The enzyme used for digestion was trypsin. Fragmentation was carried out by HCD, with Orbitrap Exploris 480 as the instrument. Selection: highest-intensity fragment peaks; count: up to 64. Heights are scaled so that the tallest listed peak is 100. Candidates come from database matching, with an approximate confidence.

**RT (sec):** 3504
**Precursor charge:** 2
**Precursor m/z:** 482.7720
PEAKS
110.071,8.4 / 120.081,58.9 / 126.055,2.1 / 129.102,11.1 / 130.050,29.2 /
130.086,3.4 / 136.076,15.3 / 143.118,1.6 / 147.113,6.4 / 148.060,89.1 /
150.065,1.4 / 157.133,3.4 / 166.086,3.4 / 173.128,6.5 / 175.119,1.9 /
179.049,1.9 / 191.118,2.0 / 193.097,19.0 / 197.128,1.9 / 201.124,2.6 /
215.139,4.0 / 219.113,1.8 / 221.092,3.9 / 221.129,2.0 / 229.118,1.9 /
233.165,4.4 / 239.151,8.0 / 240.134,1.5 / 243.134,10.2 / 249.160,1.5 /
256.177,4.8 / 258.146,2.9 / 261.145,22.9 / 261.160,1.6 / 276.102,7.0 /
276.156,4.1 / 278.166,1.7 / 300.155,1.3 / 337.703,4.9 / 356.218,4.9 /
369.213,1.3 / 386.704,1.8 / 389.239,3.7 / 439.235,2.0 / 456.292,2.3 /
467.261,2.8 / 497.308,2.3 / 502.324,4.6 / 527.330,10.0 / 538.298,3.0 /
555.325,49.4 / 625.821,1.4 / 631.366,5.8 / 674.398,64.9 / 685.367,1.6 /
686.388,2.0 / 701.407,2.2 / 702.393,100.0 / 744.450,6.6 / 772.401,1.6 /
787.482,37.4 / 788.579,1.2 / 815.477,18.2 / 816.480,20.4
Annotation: 129.102: y1-18, 130.086: y1-17, 136.076: Imm-Y, 147.113: y1, 193.097: a2, 221.092: b2, 258.146: y2-18, 276.156: y2, 389.239: y3, 502.324: y4, 631.366: y5, 744.450: y6
Putative peptide: GYLEIIEK
Confidence: very likely
Molecular formula: C45H73N9O14; Backbone bonds with an ion: 6 of 7; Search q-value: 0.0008; Residues whose order the peaks leave open: G1-Y2